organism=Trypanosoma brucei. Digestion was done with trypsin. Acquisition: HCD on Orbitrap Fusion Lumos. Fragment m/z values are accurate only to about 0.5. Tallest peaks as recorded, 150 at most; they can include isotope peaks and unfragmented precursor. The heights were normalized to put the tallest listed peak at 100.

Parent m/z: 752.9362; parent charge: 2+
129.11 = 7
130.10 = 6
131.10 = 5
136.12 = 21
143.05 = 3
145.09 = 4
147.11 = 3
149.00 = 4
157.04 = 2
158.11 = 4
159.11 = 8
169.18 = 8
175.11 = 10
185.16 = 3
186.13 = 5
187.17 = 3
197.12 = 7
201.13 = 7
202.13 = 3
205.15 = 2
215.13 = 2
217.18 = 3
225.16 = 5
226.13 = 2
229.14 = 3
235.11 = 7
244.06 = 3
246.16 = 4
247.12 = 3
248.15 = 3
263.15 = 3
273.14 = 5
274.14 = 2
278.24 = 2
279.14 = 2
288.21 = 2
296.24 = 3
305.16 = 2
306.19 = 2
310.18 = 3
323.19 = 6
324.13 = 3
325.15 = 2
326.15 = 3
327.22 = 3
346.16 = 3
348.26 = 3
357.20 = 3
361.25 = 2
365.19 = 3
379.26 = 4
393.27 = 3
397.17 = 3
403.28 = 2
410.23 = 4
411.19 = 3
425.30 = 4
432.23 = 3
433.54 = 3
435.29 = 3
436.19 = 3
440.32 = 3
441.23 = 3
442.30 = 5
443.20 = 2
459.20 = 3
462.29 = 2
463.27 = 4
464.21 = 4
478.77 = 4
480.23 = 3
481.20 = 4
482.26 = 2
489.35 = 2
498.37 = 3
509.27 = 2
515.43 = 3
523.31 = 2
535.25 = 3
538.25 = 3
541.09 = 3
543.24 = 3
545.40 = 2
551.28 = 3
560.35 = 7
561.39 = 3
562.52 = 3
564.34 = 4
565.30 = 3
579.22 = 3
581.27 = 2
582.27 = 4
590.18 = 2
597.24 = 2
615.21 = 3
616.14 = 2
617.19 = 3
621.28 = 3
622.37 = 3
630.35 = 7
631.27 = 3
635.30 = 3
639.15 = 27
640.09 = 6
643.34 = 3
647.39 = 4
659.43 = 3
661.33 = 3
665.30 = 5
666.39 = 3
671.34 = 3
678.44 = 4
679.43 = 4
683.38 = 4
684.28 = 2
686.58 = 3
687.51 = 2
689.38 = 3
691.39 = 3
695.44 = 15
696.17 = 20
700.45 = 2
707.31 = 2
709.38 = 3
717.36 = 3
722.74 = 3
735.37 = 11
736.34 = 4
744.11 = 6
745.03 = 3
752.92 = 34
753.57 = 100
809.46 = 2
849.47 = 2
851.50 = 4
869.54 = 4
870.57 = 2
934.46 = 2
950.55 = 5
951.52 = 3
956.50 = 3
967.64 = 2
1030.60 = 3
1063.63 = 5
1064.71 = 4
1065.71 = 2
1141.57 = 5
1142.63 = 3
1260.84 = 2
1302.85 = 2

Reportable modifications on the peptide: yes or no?
No, none to report.

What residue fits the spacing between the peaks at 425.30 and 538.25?
A residue mass of 113.08, that of leucine or isoleucine (L/I), matches the observed gap of 112.95.

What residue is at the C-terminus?
The residue is arginine (R).

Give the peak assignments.
175.11 -> y1; 246.16 -> y2; 442.30 -> y4; 695.44 -> y6; 809.46 -> y7; 590.18 -> y11(2+); 639.15 -> y12(2+); 229.14 -> b2; 326.15 -> b3; 425.30 -> b4; 538.25 -> b5; 1063.63 -> b10; 158.11 -> y1-17; 849.47 -> y8-17; 950.55 -> y9-17; 201.13 -> a2; 744.11 -> precursor-18(2+); 951.52 -> y9-17 iso1

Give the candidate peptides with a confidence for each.
DIPVLTGNPRPVAR (0.99)

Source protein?
Uncharacterized protein (Tb06.3A7.1244, Q585A6), residues 35 to 48.

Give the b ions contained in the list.
b2, b3, b4, b5 and b10.

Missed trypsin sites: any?
It has none.